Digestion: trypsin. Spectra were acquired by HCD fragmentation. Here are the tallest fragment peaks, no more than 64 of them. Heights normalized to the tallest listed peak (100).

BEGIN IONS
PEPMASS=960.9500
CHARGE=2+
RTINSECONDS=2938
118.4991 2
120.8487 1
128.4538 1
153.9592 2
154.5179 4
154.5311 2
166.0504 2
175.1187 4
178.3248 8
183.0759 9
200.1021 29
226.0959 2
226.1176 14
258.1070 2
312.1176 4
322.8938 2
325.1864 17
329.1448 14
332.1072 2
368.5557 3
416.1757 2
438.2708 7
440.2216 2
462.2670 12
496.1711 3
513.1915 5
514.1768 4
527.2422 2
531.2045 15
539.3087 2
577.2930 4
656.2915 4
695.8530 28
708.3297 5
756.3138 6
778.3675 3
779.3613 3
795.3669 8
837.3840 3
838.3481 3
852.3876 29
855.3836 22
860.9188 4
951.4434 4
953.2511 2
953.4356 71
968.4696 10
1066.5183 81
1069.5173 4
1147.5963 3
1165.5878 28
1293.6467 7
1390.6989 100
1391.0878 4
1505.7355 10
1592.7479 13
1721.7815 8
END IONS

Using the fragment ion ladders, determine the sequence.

Charge 2+ and m/z 960.9500 put the neutral mass of the precursor at 1919.885 Da.

y series read C-terminus first; origin at water plus a proton (19.018):
y1 175.1187: +156.1009 = R
y? 462.2670: +287.1483 = a gap that fits M + R (order open)
y? 577.2930: +115.0260 = D
y? 708.3297: +131.0367 = M
y? 795.3669: +87.0372 = S
y? 852.3876: +57.0207 = G
y? 953.4356: +101.0480 = T
y? 1066.5183: +113.0827 = L/I
y? 1165.5878: +99.0695 = V
y? 1293.6467: +128.0589 = Q
y? 1390.6989: +97.0522 = P
y? 1505.7355: +115.0366 = D
y? 1592.7479: +87.0124 = S
Final y -> MH+: 328.14 = a stretch that the mass alone does not identify

b series read N-terminus first; origin at a proton (1.007):
b2 200.1021: +199.0948 = a gap that fits A + Q (order open)
b3 329.1448: +129.0427 = E
b4 416.1757: +87.0309 = S
b5 531.2045: +115.0288 = D
b7 756.3138: +225.1093 = a gap that fits P + Q (order open)
b8 855.3836: +99.0698 = V
b9 968.4696: +113.0860 = L/I
b10 1069.5173: +101.0477 = T

That gives {199.0948}ESDPQVLTGSMD{287.1483}R; these steps do not settle the rest. Mass does not tell L from I, so L stands for either.

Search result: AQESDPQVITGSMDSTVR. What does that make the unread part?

AQ weighs 199.096, for the gap of 199.0948.
STV weighs 287.148, for the gap of 287.1483.
Its calculated mass is 1919.889 Da, and the precursor gives 1919.885.

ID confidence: 0.99
Fragment assignments: y13 1390.6989, y10 1066.5183, y9 953.4356, b2 200.1021, y8 852.3876, y13^2+ 695.8530, y11 1165.5878, b8 855.3836, int PQV 325.1864, b5 531.2045, b3 329.1448, int PQ 226.1176, y15 1592.7479, y4 462.2670, y14 1505.7355, b9 968.4696, b2-NH3 183.0759, y7 795.3669, y12 1293.6467, int PQVI 438.2708, b7 756.3138, y6 708.3297, b5-H2O 513.1915, y5 577.2930, b10 1069.5173, b9-NH3 951.4434, b5-NH3 514.1768, b3-NH3 312.1176, y1 175.1187, b4 416.1757, int QE 258.1070, int ESD 332.1072